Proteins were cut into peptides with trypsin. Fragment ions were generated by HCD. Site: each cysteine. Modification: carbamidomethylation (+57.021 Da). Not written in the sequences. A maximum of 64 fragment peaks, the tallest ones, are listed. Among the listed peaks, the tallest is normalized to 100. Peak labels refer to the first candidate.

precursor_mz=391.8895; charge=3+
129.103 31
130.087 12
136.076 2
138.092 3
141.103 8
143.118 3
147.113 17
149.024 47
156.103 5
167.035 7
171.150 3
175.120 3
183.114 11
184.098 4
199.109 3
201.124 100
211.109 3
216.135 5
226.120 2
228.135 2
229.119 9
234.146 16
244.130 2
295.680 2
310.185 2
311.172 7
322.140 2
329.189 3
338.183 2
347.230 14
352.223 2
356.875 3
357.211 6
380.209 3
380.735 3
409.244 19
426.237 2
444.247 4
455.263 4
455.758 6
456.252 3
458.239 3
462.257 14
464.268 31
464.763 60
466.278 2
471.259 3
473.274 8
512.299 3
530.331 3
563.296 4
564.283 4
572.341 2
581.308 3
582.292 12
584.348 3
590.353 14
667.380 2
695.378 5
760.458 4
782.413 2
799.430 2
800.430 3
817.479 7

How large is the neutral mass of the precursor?
1172.647 Da, the result of (m/z minus 1.00728) times 3.

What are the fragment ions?
147.113 y1 +K | 234.146 y2 +S | 347.230 y3 +L | 462.257 y4 +D | 590.353 y5 +K | 295.680 y5^2+ | 352.223 y6^2+ +I | 760.458 y7 +G | 380.735 y7^2+ | 817.479 y8 +G | 409.244 y8^2+ | 473.274 y9^2+ +Q | 229.119 b2 +DL | 129.103 y1-H2O | 130.087 y1-NH3 | 216.135 y2-H2O | 444.247 y4-H2O | 572.341 y5-H2O | 464.268 y9-H2O^2+ | 464.763 y9-NH3^2+ | 211.109 b2-H2O | 695.378 b7-NH3 | 201.124 a2 | 228.135 internal-GGI | 244.130 internal-KD | 357.211 internal-IKD

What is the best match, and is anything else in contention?
DLQGGIKDLSK (confidence 99%)

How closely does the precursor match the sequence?
Error in ppm: +5.6 (calculated m/z 391.8873).

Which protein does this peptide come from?
RalA-binding protein 1 (RALBP1, Q15311), residues 415 to 425.